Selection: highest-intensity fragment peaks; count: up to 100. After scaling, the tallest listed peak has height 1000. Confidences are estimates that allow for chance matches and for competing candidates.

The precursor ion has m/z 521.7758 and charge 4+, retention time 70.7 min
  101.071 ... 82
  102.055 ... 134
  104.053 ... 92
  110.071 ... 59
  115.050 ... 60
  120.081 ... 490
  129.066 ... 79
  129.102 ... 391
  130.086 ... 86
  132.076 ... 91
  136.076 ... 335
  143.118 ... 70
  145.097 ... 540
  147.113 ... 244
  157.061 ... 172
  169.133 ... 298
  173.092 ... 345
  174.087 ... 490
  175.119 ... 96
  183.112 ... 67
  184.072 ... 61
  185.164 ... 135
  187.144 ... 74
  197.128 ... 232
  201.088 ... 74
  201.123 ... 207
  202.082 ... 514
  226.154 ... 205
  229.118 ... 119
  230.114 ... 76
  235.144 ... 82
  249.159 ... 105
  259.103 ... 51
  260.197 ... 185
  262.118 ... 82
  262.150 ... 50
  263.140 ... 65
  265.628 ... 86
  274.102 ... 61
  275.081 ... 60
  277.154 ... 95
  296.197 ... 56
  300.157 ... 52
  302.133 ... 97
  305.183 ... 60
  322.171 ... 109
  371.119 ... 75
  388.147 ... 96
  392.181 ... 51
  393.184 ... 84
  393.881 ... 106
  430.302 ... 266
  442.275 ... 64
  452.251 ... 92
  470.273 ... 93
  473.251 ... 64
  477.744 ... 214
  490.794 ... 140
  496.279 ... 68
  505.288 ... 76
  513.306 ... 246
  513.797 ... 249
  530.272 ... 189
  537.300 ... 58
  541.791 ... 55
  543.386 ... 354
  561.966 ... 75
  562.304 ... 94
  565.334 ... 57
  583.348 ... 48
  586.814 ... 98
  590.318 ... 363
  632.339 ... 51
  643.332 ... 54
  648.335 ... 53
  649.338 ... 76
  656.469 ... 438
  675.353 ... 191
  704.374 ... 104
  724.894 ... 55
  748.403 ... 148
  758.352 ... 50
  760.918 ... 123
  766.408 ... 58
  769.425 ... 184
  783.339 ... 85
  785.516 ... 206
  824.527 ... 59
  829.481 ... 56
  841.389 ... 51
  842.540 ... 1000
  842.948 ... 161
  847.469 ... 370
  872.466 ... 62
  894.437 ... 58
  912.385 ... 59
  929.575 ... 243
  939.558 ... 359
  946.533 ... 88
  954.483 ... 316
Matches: {"TAEVYLIDPKPVDIHSMR": "99%"}
Mods: none; Calculated monoisotopic mass: 2083.0772 Da; Error: -1.5 ppm; Backbone bonds with an ion: 11 of 17; Source protein: NAD-dependent protein deacylase (cobB, A0A415NDM1); Species: Bacteroides intestinalis; Order not shown by the fragments: T1-A2, I7-D8, P11-D13, H15-M17
Marked peaks:
  175.119 y1
  265.628 y4++
  643.332 y5
  322.171 y5++
  954.483 y8
  477.744 y8++
  541.791 y9++
  590.318 y10++
  393.881 y10+++
  704.374 y12++
  760.918 y13++
  561.966 y14+++
  173.092 b2
  302.133 b3
  145.097 a2
  300.157 internal-AEV
  392.181 internal-EVY
  537.300 internal-PKPVD
  102.055 imm. E
  104.053 imm. M
  110.071 imm. H
  136.076 imm. Y
  562.304 y14+++ iso1
Further peaks fit a co-eluting peptide: NSGEILGIIK [z=2] - y1 147.113, b2 202.082, b3 259.103, y2 260.197, b4 388.147, y4 430.302, y5 543.386, y6 656.469, y7 785.516

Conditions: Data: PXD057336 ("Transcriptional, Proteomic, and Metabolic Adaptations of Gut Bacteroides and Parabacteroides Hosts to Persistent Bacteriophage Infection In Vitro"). Protease: trypsin. Instrument: Orbitrap Exploris 480; fragmentation: HCD.